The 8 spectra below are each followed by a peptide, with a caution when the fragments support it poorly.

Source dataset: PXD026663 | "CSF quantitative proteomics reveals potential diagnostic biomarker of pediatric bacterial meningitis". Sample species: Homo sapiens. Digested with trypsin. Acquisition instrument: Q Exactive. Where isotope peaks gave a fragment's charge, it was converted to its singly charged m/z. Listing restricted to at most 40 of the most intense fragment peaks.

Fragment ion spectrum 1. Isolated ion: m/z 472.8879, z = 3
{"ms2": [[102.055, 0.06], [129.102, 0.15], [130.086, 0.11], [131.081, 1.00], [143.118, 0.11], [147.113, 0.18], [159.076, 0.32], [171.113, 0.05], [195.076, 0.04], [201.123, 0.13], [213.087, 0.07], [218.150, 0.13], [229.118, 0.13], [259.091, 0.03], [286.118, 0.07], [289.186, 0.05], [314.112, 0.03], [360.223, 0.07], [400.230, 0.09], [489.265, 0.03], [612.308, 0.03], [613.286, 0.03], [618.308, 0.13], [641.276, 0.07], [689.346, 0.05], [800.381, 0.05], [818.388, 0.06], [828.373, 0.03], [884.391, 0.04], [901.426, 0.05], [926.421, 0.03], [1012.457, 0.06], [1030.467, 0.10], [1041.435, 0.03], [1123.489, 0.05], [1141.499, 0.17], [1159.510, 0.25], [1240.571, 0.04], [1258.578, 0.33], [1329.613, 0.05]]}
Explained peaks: none made
Candidates: no peptide assigned

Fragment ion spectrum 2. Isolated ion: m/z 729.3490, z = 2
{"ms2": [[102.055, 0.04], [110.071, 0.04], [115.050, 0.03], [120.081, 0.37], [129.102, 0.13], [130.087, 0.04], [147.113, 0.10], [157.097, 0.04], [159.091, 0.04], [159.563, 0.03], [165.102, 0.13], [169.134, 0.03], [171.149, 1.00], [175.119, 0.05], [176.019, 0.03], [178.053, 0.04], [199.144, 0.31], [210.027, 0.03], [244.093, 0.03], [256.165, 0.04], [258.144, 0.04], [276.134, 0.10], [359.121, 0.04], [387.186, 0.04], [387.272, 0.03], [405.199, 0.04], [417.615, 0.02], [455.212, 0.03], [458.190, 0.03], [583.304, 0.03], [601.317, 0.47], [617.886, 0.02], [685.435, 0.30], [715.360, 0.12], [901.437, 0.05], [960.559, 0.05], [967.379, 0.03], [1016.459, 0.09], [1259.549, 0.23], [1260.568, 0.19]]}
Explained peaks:
y1+ +K: 147.113
y3+ +EE: 405.199
y5+ +PV: 601.317
y6+ +N: 715.360
y7+ +W: 901.437
y8+ +D: 1016.459
y11+ +GGE: 1259.549
b2+ +VV: 199.144
b3+ +G: 256.165
y1-H2O+: 129.102
y1-NH3+: 130.087
y2-H2O+: 258.144
y3-H2O+: 387.186
y5-H2O+: 583.304
a2+: 171.149
internal GG: 115.050
internal VG: 157.097
internal GGE: 244.093
internal GGED: 359.121
internal PVEE: 455.212
imm(E): 102.055
imm(W): 159.091
Candidates:
- VVGGEDWNPVEEK: secure
Theoretical neutral mass: 1456.6834 Da | Error: +0.0 ppm

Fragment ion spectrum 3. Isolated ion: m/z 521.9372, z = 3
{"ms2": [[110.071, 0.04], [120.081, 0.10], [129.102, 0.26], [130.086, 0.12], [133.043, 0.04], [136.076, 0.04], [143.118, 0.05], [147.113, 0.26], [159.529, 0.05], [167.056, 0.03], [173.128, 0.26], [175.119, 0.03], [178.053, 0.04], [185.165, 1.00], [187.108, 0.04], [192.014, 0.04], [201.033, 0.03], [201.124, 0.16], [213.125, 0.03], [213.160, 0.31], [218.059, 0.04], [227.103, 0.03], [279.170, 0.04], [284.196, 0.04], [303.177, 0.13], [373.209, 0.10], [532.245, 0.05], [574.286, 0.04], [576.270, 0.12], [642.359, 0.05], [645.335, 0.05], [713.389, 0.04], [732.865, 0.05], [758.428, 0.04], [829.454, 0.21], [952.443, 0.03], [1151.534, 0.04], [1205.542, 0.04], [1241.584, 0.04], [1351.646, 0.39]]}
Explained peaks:
y1+ +K: 147.113
y3+ +PE: 373.209
y3++: 187.108
y6+ +GGS: 574.286
y9+ +E[Cation:Na]QV: 952.443
y11+ +AQ: 1151.534
y11++: 576.270
y13+ +SL: 1351.646
y14++ +L: 732.865
b2+ +VL: 213.160
y1-H2O+: 129.102
y1-NH3+: 130.086
a2+: 185.165
internal LS-CO: 173.128
internal LS: 201.124
internal PE: 227.103
Candidates:
- VLSLAQEQVGGSPEK and a sodium ion in place of a proton (+21.982 Da), position not fixed by the fragments: probable

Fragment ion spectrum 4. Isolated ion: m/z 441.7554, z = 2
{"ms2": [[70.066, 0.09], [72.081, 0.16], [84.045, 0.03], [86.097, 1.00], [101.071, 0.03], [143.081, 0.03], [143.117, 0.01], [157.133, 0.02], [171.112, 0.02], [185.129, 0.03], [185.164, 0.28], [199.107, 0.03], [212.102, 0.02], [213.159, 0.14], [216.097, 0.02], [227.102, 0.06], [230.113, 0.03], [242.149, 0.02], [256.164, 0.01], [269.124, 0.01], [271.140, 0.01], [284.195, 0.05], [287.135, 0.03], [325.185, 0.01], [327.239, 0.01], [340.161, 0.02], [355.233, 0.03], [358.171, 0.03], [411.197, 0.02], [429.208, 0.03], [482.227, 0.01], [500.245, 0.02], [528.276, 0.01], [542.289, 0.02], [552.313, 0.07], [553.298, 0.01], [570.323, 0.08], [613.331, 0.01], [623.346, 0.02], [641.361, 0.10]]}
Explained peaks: none made
Candidates: no confident match

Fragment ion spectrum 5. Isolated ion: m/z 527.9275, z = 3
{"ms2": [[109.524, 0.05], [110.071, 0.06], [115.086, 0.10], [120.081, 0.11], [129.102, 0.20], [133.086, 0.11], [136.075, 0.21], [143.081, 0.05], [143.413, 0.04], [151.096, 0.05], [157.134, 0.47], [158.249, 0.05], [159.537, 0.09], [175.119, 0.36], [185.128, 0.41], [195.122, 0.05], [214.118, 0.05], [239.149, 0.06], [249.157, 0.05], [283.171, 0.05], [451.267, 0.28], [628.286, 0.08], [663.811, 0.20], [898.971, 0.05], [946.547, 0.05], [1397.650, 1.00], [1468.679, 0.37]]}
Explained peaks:
y1+ +R: 175.119
y3+ +LY: 451.267
y10++: 628.286
y11++ +A: 663.811
y12+ +A: 1397.650
y13+ +A: 1468.679
b2+ +LA: 185.128
a2+: 157.134
internal AA-CO: 115.086
internal AA: 143.081
internal AAA: 214.118
imm(F): 120.081
imm(Y): 136.075
Candidates:
- LAAAVSNFGYDLYR + a sodium ion in place of a proton (+21.982 Da) (site open): uncertain

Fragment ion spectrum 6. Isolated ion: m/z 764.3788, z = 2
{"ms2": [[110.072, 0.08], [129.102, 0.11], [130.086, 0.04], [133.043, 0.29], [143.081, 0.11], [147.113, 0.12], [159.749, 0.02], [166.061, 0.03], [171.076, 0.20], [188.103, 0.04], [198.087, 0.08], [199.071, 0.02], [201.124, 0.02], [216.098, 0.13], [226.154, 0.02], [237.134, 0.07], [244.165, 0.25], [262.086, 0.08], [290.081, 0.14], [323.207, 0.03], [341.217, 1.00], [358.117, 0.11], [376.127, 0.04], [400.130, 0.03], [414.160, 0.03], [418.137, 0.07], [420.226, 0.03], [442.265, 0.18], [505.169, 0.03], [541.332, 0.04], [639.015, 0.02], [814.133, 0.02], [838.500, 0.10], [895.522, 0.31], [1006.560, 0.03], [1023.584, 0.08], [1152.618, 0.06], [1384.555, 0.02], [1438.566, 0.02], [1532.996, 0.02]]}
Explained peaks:
y1+ +K: 147.113
y2+ +P: 244.165
y3+ +P: 341.217
y4+ +T: 442.265
y5+ +V: 541.332
y8+ +PSI: 838.500
y9+ +G: 895.522
y10+ +Q: 1023.584
y11+ +E: 1152.618
b2+ +[Carbamidomethyl]-GT: 216.098
b3+ +C[Carbamidomethyl]: 376.127
b4+ +E: 505.169
y1-H2O+: 129.102
y1-NH3+: 130.086
y2-H2O+: 226.154
y3-H2O+: 323.207
y10-NH3+: 1006.560
b2-H2O+: 198.087
b3-H2O+: 358.117
a2+: 188.103
internal SI: 201.124
internal TC[Carbamidomethyl]: 262.086
internal C[Carbamidomethyl]E: 290.081
internal C[Carbamidomethyl]EQ-H2O: 400.130
internal C[Carbamidomethyl]EQ: 418.137
imm(C(cam)): 133.043
Candidates:
- [Carbamidomethyl]-GTC[Carbamidomethyl]EQGPSIVTPPK: favoured

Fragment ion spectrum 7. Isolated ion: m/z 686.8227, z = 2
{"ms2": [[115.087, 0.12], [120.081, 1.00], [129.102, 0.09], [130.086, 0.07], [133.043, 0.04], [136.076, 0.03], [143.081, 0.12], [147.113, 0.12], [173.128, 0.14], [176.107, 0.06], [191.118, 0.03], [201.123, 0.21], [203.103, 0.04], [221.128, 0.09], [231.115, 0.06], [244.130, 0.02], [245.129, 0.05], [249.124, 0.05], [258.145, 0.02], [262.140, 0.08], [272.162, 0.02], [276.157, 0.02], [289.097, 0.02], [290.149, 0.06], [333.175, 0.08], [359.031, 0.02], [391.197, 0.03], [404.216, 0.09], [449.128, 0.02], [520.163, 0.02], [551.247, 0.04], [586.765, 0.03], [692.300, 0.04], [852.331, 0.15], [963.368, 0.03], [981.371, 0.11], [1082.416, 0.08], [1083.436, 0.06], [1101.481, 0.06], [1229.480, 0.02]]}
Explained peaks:
y1+ +K: 147.113
y2+ +E: 276.157
y3+ +Q: 404.216
y9+: 1101.481
y9++: 551.247
y10++ +A: 586.765
b2+ +SL: 201.123
b3+ +A: 272.162
y1-H2O+: 129.102
y1-NH3+: 130.086
y2-H2O+: 258.145
a2+: 173.128
imm(Y): 136.076
Candidates:
- SLAPYAQDTQEK with a sodium ion in place of a proton (+21.982 Da) (unlocalised): uncertain

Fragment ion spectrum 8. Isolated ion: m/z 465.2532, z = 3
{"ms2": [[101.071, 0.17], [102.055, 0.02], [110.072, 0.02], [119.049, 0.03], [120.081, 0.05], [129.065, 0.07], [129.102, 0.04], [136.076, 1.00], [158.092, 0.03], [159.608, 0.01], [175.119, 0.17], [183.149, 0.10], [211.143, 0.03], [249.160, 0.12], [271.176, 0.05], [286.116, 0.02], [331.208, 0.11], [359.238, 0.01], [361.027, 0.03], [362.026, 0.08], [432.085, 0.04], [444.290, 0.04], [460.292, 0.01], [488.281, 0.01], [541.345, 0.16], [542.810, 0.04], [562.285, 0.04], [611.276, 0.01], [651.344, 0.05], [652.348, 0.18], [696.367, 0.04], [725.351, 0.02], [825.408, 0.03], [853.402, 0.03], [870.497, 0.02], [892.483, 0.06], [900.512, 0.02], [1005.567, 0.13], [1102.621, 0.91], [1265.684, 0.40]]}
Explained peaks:
y1+ +R: 175.119
y3+ +GV: 331.208
y4+ +I: 444.290
y5+ +P: 541.345
y5++: 271.176
y8+ +SIE[Cation:Na]: 892.483
y9+ +L: 1005.567
y10+ +P: 1102.621
y11+ +Y: 1265.684
b2+ +GA: 129.065
b8+: 853.402
y1-NH3+: 158.092
y10-H2O++: 542.810
a2+: 101.071
a8+: 825.408
internal PL-CO: 183.149
internal PL: 211.143
internal PLSIE[Cation:Na]: 562.285
imm(Y): 136.076
Candidates:
- GAYPLSIEPIGVR plus a sodium ion in place of a proton (+21.982 Da), site not determined: probable